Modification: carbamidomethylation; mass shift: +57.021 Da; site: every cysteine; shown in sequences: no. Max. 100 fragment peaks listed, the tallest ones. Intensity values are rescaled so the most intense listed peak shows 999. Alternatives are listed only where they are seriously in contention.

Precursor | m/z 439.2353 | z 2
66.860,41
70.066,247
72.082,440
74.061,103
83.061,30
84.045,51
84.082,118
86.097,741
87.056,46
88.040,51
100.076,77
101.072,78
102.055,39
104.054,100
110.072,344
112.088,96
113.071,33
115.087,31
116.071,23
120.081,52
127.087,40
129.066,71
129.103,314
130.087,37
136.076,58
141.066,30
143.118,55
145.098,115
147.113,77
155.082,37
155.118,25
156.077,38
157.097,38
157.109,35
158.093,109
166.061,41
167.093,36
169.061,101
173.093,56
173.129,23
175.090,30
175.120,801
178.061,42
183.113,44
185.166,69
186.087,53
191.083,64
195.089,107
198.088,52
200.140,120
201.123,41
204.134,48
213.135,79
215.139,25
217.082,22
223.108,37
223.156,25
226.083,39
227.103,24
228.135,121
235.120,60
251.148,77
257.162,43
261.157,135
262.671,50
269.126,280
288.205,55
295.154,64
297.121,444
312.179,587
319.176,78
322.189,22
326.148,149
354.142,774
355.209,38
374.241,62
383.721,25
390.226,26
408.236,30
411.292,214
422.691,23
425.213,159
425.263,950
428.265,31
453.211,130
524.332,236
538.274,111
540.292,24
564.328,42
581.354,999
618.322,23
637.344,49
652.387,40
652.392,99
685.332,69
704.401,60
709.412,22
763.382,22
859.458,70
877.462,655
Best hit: (pyro)-QGGAGVLHR (confidence 0.99)
Matched intensity: 71% | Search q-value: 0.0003 | Protein: Inosine-5'-monophosphate dehydrogenase (guaB2, A0ABY3Z4R1) | Species: Streptomyces rimosus | Measured neutral mass: 876.456 Da
Fragment annotation: 175.120 y1, 312.179 y2, 425.263 y3, 524.332 y4, 262.671 y4++, 581.354 y5, 652.387 y6, 709.412 y7, 355.209 y7++, 383.721 y8++, 169.061 b2, 226.083 b3, 297.121 b4, 354.142 b5, 453.211 b6, 157.109 y1-H2O, 158.093 y1-NH3, 295.154 y2-NH3, 408.236 y3-NH3, 564.328 y5-NH3, 84.045 a1, 141.066 a2, 198.088 a3, 269.126 a4, 326.148 a5, 425.213 a6, 877.462 precursor, 129.066 int GA, 129.103 int GV-CO, 157.097 int GV, 186.087 int GGA, 228.135 int AGV, 72.082 imm. V, 86.097 imm. L/I, 101.072 imm. Q, 110.072 imm. H, 112.088 imm. R-NH3

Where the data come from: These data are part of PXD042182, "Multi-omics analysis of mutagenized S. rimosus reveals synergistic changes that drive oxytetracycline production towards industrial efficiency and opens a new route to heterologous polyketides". The sample was taken from Streptomyces rimosus subsp. rimosus. Recorded for this sample: material: cells. Enzymatic digestion was performed using trypsin. Note that the instrument was Q Exactive HF. Note that fragments of known charge are reported as if singly charged.